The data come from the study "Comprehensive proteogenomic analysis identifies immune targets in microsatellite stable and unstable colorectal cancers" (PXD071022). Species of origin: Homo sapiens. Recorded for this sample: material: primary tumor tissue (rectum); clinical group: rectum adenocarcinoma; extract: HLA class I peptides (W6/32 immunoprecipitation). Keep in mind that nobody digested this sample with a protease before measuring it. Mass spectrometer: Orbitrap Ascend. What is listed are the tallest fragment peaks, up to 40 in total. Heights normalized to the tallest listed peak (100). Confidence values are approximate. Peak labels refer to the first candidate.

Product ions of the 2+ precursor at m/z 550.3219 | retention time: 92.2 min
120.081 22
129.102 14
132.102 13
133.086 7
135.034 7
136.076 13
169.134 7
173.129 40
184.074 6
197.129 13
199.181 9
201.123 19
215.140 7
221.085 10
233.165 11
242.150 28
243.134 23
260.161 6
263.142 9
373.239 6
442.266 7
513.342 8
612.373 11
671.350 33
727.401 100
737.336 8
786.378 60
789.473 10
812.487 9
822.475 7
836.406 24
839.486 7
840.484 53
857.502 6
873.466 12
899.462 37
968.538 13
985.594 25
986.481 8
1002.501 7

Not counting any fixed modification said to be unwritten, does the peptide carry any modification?
Modifications to report: none.

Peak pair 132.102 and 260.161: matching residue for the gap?
The spacing of 128.059 matches glutamine (Q), whose residue mass is 128.059.

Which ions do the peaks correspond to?
* 132.10 = y1+ +L
* 260.16 = y2+ +Q
* 442.27 = b4+
* 612.37 = b6+ +GL
* 727.40 = b7+ +D
* 840.48 = b8+ +I
* 968.54 = b9+ +Q
* 242.15 = y2-H2O+
* 243.13 = y2-NH3+
* 822.48 = b8-H2O+
* 812.49 = a8+

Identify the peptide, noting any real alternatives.
KLAEGLDIQL (very strong)

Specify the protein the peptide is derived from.
Lysine-specific histone demethylase 2 (KDM1B, Q8NB78), residues 585 to 594.